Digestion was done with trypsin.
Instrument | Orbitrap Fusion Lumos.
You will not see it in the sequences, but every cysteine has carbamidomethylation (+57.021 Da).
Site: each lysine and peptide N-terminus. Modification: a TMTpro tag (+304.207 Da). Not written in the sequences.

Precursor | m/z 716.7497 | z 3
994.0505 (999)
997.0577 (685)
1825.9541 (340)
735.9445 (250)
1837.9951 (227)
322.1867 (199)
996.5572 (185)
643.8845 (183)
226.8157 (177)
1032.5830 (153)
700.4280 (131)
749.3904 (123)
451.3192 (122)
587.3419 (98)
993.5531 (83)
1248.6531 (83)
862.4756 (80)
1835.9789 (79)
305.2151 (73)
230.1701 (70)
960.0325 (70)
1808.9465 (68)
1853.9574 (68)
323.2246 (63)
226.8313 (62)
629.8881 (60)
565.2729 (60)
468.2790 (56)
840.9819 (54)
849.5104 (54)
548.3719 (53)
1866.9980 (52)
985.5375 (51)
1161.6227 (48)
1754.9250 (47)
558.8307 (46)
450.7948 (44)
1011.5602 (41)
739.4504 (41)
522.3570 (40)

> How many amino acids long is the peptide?
13 residues in total.

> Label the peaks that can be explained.
305.2151 (whole tag); 322.1867 (y(2)); 450.7948 (b(2) 2+); 468.2790 (b(1)); 558.8307 (b(4) 2+); 565.2729 (y(4)); 587.3419 (b(5) 2+); 643.8845 (b(6) 2+); 700.4280 (b(7) 2+); 735.9445 (b(8) 2+); 749.3904 (y(6)); 840.9819 (y(12) 2+); 849.5104 (b(10) 2+); 862.4756 (y(7)); 1032.5830 (y(9)); 1161.6227 (y(10)); 1248.6531 (y(11))

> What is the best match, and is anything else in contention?
YKSEGLIAINEFR 99%

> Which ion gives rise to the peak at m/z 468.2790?
The ion observed at m/z 468.2790 is b(1). It represents the first residue (Y), charge 1+.

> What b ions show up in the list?
b1, b2, b4, b5, b6, b7, b8 and b10.

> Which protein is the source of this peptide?
Small ribosomal subunit protein bS1 (rpsA, Q6MP05), residues 76 to 88.

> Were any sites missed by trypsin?
1 found, after K2.